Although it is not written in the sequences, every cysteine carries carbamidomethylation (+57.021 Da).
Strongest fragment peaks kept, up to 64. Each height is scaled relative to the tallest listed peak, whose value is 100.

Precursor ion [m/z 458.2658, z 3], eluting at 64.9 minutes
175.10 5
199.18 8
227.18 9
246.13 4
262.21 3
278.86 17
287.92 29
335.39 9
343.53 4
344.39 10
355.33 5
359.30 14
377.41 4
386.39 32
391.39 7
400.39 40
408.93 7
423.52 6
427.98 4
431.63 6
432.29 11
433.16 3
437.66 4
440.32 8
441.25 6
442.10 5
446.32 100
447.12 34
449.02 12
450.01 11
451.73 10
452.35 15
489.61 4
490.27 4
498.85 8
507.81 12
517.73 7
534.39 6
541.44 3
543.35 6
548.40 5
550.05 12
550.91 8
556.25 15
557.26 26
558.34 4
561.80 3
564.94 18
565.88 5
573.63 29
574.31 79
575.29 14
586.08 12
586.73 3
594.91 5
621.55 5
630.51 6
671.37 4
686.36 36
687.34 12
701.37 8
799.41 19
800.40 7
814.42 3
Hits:
  LLKSDEIQSALR 0.99
Modifications: none
Molecular formula: C59H105N17O20
Calculated monoisotopic mass: 1371.7722 Da
Precursor mass error: +2.5 ppm
Share of listed intensity explained: 58%
Neutral mass: 1371.776 Da
Peaks accounted for: y1 (175.10), y3 (359.30), y4 (446.32), y5 (574.31), y5(2+) (287.92), y6(2+) (344.39), y11(2+) (630.51), b2 (227.18), b3 (355.33), b5 (557.26), b6 (686.36), b7 (799.41), b7(2+) (400.39), b9(2+) (507.81), b10(2+) (543.35), y5-18 (556.25), y10-18(2+) (564.94), a2 (199.18), prec-18(3+) (452.35), b5 iso1 (558.34), y5 iso1 (575.29), b7 iso1 (800.40)

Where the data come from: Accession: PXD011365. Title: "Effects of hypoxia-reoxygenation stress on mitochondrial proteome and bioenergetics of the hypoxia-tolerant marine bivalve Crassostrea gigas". Taxonomy: Magallana gigas. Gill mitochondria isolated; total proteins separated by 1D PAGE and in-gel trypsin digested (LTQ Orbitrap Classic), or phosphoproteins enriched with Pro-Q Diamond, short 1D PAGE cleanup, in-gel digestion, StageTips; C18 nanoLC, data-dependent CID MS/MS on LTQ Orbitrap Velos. Sample conditions: material: gill mitochondria; extract: phosphoprotein-enriched mitochondrial proteins. The protease here was trypsin. Acquired with CID fragmentation. MS2 resolution: low (0.5 m/z tolerance).